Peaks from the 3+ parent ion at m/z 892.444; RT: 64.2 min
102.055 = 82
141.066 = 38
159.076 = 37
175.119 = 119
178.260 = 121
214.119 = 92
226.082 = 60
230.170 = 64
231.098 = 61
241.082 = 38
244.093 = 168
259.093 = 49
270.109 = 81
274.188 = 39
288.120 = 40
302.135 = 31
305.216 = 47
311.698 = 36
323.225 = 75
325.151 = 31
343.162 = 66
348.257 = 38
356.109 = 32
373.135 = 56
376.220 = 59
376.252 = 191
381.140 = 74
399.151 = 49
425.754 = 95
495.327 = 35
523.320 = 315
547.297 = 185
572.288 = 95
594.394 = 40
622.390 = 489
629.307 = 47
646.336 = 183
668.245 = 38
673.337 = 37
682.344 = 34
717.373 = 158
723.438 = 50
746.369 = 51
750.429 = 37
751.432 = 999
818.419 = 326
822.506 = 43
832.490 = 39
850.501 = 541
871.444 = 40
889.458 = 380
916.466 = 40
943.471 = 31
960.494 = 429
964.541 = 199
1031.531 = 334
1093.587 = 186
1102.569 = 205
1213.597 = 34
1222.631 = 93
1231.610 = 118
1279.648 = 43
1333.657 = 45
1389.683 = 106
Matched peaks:
- y1 +R, 175.119
- y2 +V, 274.188
- b1 +(tmtpro)-A, 376.252
- b2 +F, 523.320
- b3 +V, 622.390
- b4 +E, 751.432
- b5 +V, 850.501
- b6 +N, 964.541
- b7 +E, 1093.587
- b8 +E, 1222.631
- b9 +G, 1279.648
- y6-CH4SO, 646.336
- y7-CH4SO, 717.373
- y8-CH4SO, 818.419
- y9-CH4SO, 889.458
- y10-CH4SO, 960.494
- y11-CH4SO, 1031.531
- y12-CH4SO, 1102.569
- y13-CH4SO, 1231.610
- y15-CH4SO, 1389.683
- b5-H2O, 832.490
- a1, 348.257
- a2, 495.327
- a3, 594.394
- a4, 723.438
- a5, 822.506
- GT-H2O internal, 141.066
- GT internal, 159.076
- VN internal, 214.119
- NE-H2O internal, 226.082
- TE internal, 231.098
- EE-H2O internal, 241.082
- NE internal, 244.093
- EE internal, 259.093
- EGT-H2O internal, 270.109
- EGT internal, 288.120
- TEA internal, 302.135
- EVN-H2O internal, 325.151
- EVN internal, 343.162
- NEE internal, 373.135
- immonium E, 102.055
- intact tag, 305.216
Peptide call: (tmtpro)-AFVEVNEEGTEAAAATAGM(ox)MTVR
Probability: 0.50
Alternative assignments: (tmtpro)-AFVEVNEEGTEAAAATAGMM(ox)TVR (prob. 0.35)
The peaks do not settle the modification site.

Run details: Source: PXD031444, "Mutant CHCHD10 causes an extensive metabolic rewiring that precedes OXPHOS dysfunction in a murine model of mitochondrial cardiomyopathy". The biological material was derived from Mus musculus. The proteins underwent trypsin digestion. Fragmentation: HCD; instrument: Orbitrap Fusion Lumos.